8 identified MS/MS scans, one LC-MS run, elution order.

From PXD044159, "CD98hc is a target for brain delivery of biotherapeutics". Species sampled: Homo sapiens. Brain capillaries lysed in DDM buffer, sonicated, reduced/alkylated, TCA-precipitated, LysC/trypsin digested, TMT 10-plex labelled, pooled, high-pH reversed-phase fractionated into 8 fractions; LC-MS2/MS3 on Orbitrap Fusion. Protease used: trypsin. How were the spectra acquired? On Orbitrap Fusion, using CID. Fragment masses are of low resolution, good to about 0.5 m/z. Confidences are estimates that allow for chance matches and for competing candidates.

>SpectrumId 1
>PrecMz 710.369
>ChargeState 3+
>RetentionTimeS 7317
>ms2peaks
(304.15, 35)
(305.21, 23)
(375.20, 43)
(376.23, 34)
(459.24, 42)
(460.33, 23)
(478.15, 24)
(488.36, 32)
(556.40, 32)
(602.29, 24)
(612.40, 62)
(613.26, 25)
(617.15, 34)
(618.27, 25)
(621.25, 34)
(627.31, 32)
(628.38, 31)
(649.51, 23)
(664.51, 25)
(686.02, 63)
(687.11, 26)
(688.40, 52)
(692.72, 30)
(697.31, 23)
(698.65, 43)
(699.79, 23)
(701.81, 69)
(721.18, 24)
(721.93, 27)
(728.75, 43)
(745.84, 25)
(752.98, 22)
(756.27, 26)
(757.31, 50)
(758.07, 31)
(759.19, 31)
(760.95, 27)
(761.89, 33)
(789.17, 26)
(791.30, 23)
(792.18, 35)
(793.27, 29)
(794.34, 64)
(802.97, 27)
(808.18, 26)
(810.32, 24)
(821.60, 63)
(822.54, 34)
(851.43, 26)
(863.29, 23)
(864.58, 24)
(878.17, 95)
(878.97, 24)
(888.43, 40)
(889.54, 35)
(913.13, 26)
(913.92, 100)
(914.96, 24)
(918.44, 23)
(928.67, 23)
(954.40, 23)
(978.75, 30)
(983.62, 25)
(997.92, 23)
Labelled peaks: y2 at 304.15; y3 at 375.20; y4 at 488.36; y6 at 688.40; y8 at 888.43; b6 at 954.40; b9++ at 621.25; b10++ at 686.02; b12++ at 757.31; b13++ at 821.60; b14++ at 878.17; b15++ at 913.92
Best candidate: [+229.1629]-TSYPIYSSIEAAELAER
Chance of being right: 0.90
Formula: C92[13C]4H150N21[15N]O32; Explained intensity: 29%; Protein match: Protein eva-1 homolog C (EVA1C, P58658); Organism: Homo sapiens; Neutral mass: 2128.085 Da; Residues the ladder does not order: T1-Y6, S7-I9, E16-R17

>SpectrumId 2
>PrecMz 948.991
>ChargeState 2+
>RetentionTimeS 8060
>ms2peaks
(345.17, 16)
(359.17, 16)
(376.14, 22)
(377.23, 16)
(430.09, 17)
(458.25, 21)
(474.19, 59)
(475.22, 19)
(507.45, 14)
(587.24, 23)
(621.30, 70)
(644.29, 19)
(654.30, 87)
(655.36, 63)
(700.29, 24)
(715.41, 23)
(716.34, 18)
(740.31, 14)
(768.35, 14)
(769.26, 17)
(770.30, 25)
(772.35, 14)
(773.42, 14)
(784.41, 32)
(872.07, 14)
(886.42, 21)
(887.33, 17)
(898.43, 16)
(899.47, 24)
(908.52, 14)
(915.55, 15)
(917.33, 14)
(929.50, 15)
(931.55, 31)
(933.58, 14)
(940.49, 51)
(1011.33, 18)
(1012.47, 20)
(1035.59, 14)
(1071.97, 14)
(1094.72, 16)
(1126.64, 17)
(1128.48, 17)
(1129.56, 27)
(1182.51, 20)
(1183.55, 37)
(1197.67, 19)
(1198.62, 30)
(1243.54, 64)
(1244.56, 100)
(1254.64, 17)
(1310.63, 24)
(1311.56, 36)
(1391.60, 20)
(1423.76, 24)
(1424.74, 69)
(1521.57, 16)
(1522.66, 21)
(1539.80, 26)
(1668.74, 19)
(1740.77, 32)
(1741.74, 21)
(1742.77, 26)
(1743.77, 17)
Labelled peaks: y1 at 376.14; y3 at 654.30; y4 at 769.26; y5 at 898.43; y8 at 1182.51; y10 at 1310.63; y11 at 1423.76; y12++ at 770.30; b1 at 359.17; b2 at 474.19; b3 at 587.24; b4 at 644.29; b5 at 715.41; b6 at 772.35; b7 at 886.42; b9 at 1128.48; b10 at 1243.54; b12 at 1521.57; b2 iso1 at 475.22
Best candidate: [+229.1629]-EDLGAGNLEDFMK[+229.1629]
Chance of being right: 0.99
Formula: C77[13C]8H135N17[15N]2O27S; Explained intensity: 31%; Protein match: GTPase IMAP family member 8 (GIMAP8, Q8ND71); Organism: Homo sapiens; Neutral mass: 1895.967 Da; Residues the ladder does not order: F11-M12

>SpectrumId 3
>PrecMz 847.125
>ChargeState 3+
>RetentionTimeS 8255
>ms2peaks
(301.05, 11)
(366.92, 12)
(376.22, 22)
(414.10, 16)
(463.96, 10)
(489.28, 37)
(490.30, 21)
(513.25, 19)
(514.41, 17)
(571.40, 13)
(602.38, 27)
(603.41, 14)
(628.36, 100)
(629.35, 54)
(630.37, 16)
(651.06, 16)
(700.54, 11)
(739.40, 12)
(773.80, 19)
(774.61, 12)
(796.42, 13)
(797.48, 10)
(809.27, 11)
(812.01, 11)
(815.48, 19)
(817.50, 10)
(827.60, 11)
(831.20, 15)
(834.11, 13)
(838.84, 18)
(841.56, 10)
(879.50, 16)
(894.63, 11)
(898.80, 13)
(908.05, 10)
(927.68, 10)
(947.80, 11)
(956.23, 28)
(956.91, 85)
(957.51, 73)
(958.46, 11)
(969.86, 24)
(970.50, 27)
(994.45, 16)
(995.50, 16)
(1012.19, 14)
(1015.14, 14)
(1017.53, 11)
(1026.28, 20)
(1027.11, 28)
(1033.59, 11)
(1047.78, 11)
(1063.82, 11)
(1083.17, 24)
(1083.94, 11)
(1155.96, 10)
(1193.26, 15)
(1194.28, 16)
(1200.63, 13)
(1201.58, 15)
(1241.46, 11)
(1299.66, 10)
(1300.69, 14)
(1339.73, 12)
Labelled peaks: y1 at 376.22; y2 at 489.28; y3 at 602.38; y4 at 739.40; y5 at 796.42; y8 at 1200.63; y9 at 1299.66; y12++ at 831.20; y14++ at 908.05; y15++ at 956.91; y17++ at 1063.82; b1 at 301.05; b3 at 513.25; b4 at 628.36; b8 at 994.45; b9++ at 571.40; b11 at 1339.73; b16++ at 969.86; b17++ at 1026.28; y13++ or b7 at 879.50; y3 iso1 at 603.41; b4 iso1 at 629.35
Best candidate: [+229.1629]-ALVDPGPDFVVC[+57.0215]DEGHILK[+229.1629]
Chance of being right: 0.99
Formula: C109[13C]8H185N25[15N]2O33S; Explained intensity: 45%; Protein match: Transcriptional regulator ATRX (ATRX, P46100); Organism: Homo sapiens; Neutral mass: 2538.353 Da; Residues the ladder does not order: G6-P7, C12-E14

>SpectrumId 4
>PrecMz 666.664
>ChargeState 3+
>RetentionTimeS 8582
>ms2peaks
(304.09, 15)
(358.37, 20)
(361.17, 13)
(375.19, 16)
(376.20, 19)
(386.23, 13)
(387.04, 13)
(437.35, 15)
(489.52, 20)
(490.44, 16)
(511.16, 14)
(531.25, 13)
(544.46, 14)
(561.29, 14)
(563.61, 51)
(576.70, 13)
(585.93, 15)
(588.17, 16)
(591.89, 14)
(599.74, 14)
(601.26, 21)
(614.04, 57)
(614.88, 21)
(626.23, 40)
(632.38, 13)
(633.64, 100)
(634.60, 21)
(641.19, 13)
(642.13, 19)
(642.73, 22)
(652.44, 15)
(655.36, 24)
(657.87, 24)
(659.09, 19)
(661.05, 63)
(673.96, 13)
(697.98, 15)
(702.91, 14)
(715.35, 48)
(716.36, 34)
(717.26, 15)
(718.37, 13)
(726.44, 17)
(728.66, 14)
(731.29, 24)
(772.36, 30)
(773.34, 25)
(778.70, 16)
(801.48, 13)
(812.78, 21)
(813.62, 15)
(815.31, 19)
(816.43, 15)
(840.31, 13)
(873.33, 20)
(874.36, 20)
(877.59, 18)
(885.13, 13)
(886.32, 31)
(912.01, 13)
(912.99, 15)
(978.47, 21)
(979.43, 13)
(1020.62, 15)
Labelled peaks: y3 at 375.19; y4 at 561.29; y6 at 715.35; y7 at 772.36; y8 at 873.33; y8++ at 437.35; b6 at 978.47; b7++ at 563.61; b8++ at 614.04; y5-NH3 at 601.26; b6 iso1 at 979.43
Best candidate: [+229.1629]-EDIEVYFTGPGWEAR
Chance of being right: 0.99
Formula: C89[13C]4H133N20[15N]O28; Explained intensity: 22%; Protein match: Transcription factor p65 (RELA, Q04206); Organism: Homo sapiens; Neutral mass: 1996.970 Da; Residues the ladder does not order: E1-Y6, P10-G11, E13-R15

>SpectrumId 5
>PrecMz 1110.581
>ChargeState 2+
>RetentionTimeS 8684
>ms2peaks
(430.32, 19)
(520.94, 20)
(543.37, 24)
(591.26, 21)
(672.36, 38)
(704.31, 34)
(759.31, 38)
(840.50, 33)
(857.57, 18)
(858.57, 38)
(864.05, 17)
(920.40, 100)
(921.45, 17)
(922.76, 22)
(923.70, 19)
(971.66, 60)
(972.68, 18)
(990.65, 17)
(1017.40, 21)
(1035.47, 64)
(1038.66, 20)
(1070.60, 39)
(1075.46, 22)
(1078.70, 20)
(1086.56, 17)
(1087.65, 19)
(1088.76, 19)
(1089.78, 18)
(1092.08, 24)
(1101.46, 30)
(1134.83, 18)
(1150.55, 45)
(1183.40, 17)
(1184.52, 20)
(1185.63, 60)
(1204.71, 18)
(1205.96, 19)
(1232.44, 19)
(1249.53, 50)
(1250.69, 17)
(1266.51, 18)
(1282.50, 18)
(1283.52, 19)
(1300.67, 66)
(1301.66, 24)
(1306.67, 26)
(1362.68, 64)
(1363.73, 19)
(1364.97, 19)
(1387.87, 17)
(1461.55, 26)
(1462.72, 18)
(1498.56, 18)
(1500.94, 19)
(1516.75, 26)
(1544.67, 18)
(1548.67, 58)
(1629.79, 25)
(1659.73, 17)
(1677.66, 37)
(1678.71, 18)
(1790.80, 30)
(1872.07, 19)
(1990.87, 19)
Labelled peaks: y7 at 591.26; y8 at 704.31; y10 at 920.40; y11 at 1035.47; y12 at 1150.55; y13 at 1249.53; y14 at 1362.68; y15 at 1461.55; y16 at 1548.67; y17 at 1677.66; y18 at 1790.80; b2 at 430.32; b3 at 543.37; b4 at 672.36; b5 at 759.31; b6 at 858.57; b7 at 971.66; b8 at 1070.60; b9 at 1185.63; b10 at 1300.67; b12 at 1516.75; b13 at 1629.79; b17 at 1872.07; y11-H2O at 1017.40; y13-NH3 at 1232.44; y17-H2O at 1659.73; b6-H2O at 840.50; precursor-H2O++ at 1101.46; y10 iso1 at 921.45; b7 iso1 at 972.68; y13 iso1 at 1250.69; b10 iso1 at 1301.66; y14 iso1 at 1363.73; y15 iso1 at 1462.72; y17 iso1 at 1678.71
Best candidate: [+229.1629]-TVLESVLVDDSELGGAGSSR
Chance of being right: 0.99
Formula: C90[13C]4H159N24[15N]O36; Explained intensity: 69%; Protein match: Prostaglandin D2 receptor 2 (PTGDR2, Q9Y5Y4); Organism: Homo sapiens; Neutral mass: 2219.147 Da; Residues the ladder does not order: T1-V2, S11-E12, G14-G17, S18-R20

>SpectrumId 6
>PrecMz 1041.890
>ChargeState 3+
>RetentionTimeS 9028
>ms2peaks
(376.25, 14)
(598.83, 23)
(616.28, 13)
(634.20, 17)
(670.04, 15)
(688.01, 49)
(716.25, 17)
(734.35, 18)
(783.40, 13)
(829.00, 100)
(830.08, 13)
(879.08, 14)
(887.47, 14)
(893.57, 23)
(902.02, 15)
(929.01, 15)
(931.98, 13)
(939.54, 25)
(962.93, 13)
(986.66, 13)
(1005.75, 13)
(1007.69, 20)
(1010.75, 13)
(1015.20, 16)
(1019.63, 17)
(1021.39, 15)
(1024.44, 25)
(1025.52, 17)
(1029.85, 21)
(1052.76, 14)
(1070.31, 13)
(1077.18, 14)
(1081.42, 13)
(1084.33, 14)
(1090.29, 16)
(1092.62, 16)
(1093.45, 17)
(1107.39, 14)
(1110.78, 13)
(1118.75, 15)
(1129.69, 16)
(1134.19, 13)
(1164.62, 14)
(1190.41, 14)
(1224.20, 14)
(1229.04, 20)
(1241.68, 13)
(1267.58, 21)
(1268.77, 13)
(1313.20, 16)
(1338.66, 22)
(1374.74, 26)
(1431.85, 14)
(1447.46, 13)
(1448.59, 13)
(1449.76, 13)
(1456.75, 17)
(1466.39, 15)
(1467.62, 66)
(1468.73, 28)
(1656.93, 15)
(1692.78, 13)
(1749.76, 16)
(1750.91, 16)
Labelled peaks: y8 at 939.54; y12 at 1374.74; y12++ at 688.01; y13 at 1431.85; y16 at 1656.93; y16++ at 829.00; y17++ at 893.57; y18++ at 929.01; b3 at 616.28; b10 at 1267.58; b11 at 1338.66; b12 at 1467.62; b15 at 1692.78; b16 at 1749.76; b20++ at 1093.45; b23++ at 1241.68; b12-H2O at 1449.76; b27-H2O++ at 1466.39; b10 iso1 at 1268.77; b12 iso1 at 1468.73; b16 iso1 at 1750.91
Best candidate: [+229.1629]-EQEPAQLNGAAEPGAGPPQLPEALLLQR
Chance of being right: 0.90
Formula: C134[13C]4H224N37[15N]O44; Explained intensity: 45%; Protein match: Alpha-1-syntrophin (SNTA1, Q13424); Organism: Homo sapiens; Neutral mass: 3122.648 Da; Residues the ladder does not order: E1-E3, P4-A10, P13-A15, P17-L20, P21-A23, L24-R28

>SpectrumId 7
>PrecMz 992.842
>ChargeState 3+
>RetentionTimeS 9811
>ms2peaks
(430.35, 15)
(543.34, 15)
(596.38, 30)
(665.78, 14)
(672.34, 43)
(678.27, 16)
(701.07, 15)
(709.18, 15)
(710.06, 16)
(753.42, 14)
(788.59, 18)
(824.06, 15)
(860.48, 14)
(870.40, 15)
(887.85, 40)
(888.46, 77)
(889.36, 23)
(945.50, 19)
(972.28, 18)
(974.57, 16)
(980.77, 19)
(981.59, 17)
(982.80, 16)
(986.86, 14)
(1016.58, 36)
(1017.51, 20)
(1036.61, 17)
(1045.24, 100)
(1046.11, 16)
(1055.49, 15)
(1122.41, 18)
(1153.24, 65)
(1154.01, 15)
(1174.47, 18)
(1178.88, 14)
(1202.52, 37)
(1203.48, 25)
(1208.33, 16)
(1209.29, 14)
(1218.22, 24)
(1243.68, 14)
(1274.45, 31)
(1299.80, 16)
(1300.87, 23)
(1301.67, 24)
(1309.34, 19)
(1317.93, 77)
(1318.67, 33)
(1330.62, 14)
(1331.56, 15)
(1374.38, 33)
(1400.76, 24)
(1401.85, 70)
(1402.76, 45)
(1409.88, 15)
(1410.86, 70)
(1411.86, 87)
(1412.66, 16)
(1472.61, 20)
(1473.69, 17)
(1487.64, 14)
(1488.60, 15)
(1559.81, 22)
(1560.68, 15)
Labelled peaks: y5 at 678.27; y10++ at 596.38; y14++ at 788.59; y15++ at 824.06; y17++ at 887.85; y21++ at 1045.24; y23++ at 1153.24; y25++ at 1274.45; y26++ at 1317.93; b2 at 430.35; b3 at 543.34; b4 at 672.34; b6 at 888.46; b7 at 945.50; b10 at 1202.52; b12 at 1330.62; b14 at 1472.61; b15 at 1559.81; b26++ at 1401.85; y8-NH3 at 974.57; y12-NH3 at 1400.76; b6-H2O at 870.40; b9-H2O at 1055.49; a6 at 860.48; b8 or y20++ at 1016.58; precursor-H2O+++ at 986.86; b6 iso1 at 889.36; b10 iso1 at 1203.48; b12 iso1 at 1331.56; b14 iso1 at 1473.69; b15 iso1 at 1560.68
Best candidate: [+229.1629]-LSLESEGAGEGAAASPELSALEEAFRR
Chance of being right: 0.99
Formula: C124[13C]4H207N34[15N]O46; Explained intensity: 56%; Protein match: Tubulin polymerization-promoting protein (TPPP, O94811); Organism: Homo sapiens; Neutral mass: 2975.504 Da; Residues the ladder does not order: S5-E6, A8-E10, G11-A12, P16-E17, L18-E22, E23-R26

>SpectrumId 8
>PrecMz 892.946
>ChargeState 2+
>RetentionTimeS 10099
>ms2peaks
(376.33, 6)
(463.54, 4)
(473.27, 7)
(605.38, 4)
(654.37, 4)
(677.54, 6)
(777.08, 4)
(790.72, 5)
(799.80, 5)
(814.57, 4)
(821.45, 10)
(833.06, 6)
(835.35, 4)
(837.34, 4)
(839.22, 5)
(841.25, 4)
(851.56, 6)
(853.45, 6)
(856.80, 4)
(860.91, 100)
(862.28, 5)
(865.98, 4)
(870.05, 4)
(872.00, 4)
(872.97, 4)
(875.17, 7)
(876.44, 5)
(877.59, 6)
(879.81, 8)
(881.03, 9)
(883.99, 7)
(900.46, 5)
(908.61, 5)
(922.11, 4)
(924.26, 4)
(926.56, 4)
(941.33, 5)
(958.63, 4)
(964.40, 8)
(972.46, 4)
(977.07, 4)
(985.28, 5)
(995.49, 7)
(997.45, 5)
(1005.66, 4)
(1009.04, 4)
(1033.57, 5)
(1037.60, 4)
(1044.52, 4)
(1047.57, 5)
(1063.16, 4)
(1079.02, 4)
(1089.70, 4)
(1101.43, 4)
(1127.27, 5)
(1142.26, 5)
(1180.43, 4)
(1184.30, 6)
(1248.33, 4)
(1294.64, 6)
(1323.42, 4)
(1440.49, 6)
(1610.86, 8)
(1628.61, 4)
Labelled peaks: y8 at 964.40; b5 at 821.45; b7 at 1033.57; b12 at 1610.86; precursor-H2O++ at 883.99
Best candidate: [+229.1629]-DFLTDLVM[+15.9949]SEVDR
Chance of being right: 0.90
Formula: C74[13C]4H126N17[15N]O27S; Explained intensity: 9%; Protein match: Ras GTPase-activating protein nGAP (RASAL2, Q9UJF2); Organism: Homo sapiens; Neutral mass: 1783.877 Da; Residues the ladder does not order: D1-D5, L6-V7, M8-D12